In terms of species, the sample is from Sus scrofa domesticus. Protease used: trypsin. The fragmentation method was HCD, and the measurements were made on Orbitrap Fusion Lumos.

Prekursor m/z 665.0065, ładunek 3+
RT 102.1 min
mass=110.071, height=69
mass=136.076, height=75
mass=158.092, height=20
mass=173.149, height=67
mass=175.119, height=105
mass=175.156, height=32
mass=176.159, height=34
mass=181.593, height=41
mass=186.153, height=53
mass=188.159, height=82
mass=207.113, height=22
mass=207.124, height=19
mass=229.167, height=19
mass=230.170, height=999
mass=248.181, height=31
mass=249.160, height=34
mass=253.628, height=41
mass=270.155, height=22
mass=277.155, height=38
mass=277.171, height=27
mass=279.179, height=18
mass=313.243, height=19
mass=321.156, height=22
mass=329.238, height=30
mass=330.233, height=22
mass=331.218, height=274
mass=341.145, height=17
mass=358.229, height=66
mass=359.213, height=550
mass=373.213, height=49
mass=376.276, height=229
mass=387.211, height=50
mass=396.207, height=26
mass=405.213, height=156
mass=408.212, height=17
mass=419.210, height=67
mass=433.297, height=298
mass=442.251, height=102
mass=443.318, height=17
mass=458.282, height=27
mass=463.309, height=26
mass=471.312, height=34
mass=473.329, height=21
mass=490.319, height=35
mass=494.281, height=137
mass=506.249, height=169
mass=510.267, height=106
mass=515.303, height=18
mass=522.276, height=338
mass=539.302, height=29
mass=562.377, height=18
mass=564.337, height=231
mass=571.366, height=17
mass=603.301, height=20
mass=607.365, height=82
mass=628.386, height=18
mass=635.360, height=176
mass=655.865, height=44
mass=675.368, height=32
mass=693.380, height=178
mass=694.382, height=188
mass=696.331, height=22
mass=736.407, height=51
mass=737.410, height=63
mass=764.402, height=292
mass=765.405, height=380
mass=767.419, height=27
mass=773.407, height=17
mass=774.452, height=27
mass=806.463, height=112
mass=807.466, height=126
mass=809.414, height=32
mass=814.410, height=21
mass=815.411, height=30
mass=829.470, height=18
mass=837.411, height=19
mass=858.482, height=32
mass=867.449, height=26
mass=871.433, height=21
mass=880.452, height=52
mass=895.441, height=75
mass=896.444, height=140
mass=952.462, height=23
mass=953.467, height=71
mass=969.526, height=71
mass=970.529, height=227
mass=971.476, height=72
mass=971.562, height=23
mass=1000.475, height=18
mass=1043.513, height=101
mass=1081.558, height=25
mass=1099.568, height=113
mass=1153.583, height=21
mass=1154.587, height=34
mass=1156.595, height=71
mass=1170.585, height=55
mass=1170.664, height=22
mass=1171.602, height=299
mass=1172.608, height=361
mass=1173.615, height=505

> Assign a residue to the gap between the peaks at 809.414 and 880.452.
The match is alanine (A): gap 71.038, residue mass 71.037.

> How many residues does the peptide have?
Residue count: 15.

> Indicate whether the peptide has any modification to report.
Yes. Modification list: a TMT 6/10/11-plex tag on the N-terminus and oxidation on M2.

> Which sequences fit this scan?
(tmt)-EM(ox)PPHIYAIADTAYR
Conf.: very high, 99%

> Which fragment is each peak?
imm. H = 110.071 | imm. Y = 136.076 | y1-NH3 = 158.092 | y1 = 175.119 | cleaved tag = 230.170 | y2-NH3 = 321.156 | a1 = 331.218 | b1 = 359.213 | y7-H2O 2+ = 396.207 | y7 2+ = 405.213 | b5 2+ = 419.210 | b2-CH4SO = 442.251 | b2 = 506.249 | y4 = 510.267 | b3-CH4SO = 539.302 | b3 = 603.301 | y6 = 696.331 | y7 = 809.414 | b5 = 837.411 | y8 = 880.452 | y9 = 1043.513 | y10 = 1156.595

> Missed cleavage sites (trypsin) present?
Zero.